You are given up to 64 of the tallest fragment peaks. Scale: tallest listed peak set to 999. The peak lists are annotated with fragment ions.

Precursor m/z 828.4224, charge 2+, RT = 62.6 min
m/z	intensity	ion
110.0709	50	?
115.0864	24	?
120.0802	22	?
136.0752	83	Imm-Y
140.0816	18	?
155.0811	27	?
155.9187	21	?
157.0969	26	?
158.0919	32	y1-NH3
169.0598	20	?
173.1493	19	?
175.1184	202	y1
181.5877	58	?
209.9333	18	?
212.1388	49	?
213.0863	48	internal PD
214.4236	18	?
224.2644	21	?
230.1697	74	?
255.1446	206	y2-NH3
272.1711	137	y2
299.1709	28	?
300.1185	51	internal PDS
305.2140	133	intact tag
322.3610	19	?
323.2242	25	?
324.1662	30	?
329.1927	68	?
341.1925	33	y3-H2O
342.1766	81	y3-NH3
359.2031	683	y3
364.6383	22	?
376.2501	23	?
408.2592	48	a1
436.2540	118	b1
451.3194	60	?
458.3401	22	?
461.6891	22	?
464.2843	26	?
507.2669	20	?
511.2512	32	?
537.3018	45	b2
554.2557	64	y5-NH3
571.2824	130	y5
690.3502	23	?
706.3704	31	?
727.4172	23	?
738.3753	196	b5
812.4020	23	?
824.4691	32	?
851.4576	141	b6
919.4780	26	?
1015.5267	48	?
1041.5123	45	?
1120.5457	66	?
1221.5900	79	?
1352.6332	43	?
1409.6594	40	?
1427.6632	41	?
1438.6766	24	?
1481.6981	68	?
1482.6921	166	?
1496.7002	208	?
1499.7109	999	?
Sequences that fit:
* (tmtpro)-MTGSGIYAPDSPR, 99%
Modified residues: a TMTpro tag on the N-terminus; Molecular formula: C65[13C]7H115N17[15N]2O23S; Calculated monoisotopic mass: 1654.8309 Da; Protein: Pantetheinase (Vnn1, Q9Z0K8); Species: Mus musculus; Measured neutral mass: 1654.830 Da; Residues whose order the peaks leave open: G3-G5, Y7-A8, P9-D10

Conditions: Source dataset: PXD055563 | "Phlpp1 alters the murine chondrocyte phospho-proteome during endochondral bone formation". Source organism: Mus musculus. Sample conditions: material: chondrocytes; extract: total protein (unenriched); fraction: 03. The proteins underwent trypsin digestion. Data acquired on Orbitrap Fusion Lumos.